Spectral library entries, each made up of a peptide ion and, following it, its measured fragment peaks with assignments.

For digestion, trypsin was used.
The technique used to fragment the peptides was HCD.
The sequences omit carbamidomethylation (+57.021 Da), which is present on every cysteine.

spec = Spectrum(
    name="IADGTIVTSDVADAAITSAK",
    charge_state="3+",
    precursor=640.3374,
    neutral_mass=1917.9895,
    mz=[143.118, 147.112, 157.133, 159.076, 166.086, 171.077, 171.112, 185.128, 187.071, 187.107, 201.123, 215.102, 218.150, 253.118, 254.150, 256.092, 258.108, 274.104, 286.103, 286.136, 300.155, 304.113, 305.182, 327.130, 329.145, 341.147, 357.175, 369.178, 385.171, 387.186, 403.183, 406.229, 420.729, 440.212, 458.222, 486.257, 519.314, 539.283, 543.312, 553.299, 557.296, 571.308, 589.247, 590.350, 612.298, 652.370, 661.386, 670.374, 753.414, 756.329, 776.415, 823.433, 829.432, 847.451, 922.494, 926.435, 946.515, 955.472, 973.485, 1061.547, 1072.556, 1108.514, 1148.576, 1249.620],
    ab=[177, 91, 150, 45, 88, 42, 157, 185, 111, 97, 45, 43, 84, 123, 101, 42, 148, 82, 217, 39, 79, 163, 256, 113, 45, 40, 44, 82, 71, 40, 98, 501, 42, 342, 228, 44, 380, 107, 85, 217, 155, 265, 72, 444, 45, 164, 399, 232, 43, 41, 848, 76, 83, 999, 39, 81, 182, 100, 335, 95, 78, 42, 112, 125],
    ion=["internal VA-CO", "y1", "a2", "internal GT", "", "", "internal VA", "b2", "internal AD", "internal DV-CO", "y2-NH3", "internal DV", "y2", "", "", "internal DGT-H2O", "internal ADA", "internal DGT", "internal TSD-H2O", "", "b3", "internal TSD", "y3", "", "internal ADAA", "", "b4", "", "", "internal DGTI", "internal VTSD", "y4", "", "b5-H2O", "b5", "", "y5", "", "a6", "b6-H2O", "", "b6", "", "y6", "", "b7-H2O", "y7", "b7", "b8-H2O", "", "y8", "", "y9-H2O", "y9", "", "", "y10", "b10-H2O", "b10", "y11", "b11", "", "y12", "y13"]
)
Probability correct: 99%